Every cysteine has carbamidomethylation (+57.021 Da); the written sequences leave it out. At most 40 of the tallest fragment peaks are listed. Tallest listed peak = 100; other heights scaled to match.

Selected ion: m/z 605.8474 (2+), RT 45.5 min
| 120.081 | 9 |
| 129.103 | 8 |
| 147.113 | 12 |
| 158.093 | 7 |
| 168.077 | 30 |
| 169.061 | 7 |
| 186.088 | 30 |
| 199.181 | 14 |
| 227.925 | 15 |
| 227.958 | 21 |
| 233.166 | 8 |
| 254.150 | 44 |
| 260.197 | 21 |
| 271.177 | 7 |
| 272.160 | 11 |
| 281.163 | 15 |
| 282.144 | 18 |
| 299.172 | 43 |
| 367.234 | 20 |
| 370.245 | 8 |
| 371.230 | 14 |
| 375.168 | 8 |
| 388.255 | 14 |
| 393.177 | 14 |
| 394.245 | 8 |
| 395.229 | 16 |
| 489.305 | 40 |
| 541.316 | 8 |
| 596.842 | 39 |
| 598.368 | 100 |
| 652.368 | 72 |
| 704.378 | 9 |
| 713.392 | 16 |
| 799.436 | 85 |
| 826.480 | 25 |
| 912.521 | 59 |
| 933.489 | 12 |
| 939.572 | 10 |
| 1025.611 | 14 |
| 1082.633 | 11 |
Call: QGILFYTQLK (confidence 99%)
Modified residues: none | Elemental formula: C58H91N13O15 | Theoretical neutral mass: 1209.6758 Da | Share of listed intensity explained: 69% | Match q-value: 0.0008 | Neutral mass: 1209.680 Da | Order not fixed by the main ion series: none
Annotated peaks:
mz,ion
120.081,immonium F
129.103,y1-H2O
147.113,y1
158.093,a2
168.077,b2-H2O
169.061,b2-NH3
186.088,b2
260.197,y2
271.177,a3
281.163,b3-H2O
282.144,b3-NH3
299.172,b3
370.245,y3-H2O
371.230,y3-NH3
375.168,internal YTQ-H2O
388.255,y3
393.177,internal YTQ
394.245,b4-H2O
395.229,b4-NH3
489.305,y4
541.316,b5-H2O
596.842,prec-H2O++
652.368,y5
704.378,b6-H2O
799.436,y6
912.521,y7
933.489,b8-H2O
1025.611,y8
1082.633,y9

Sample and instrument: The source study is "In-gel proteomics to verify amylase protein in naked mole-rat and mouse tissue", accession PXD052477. Species in the dataset: Mus musculus and Heterocephalus glaber. Experimental condition: extract: in-gel tryptic digest. enzyme=trypsin. The instrument was Orbitrap Exploris 480, and the fragmentation method was HCD.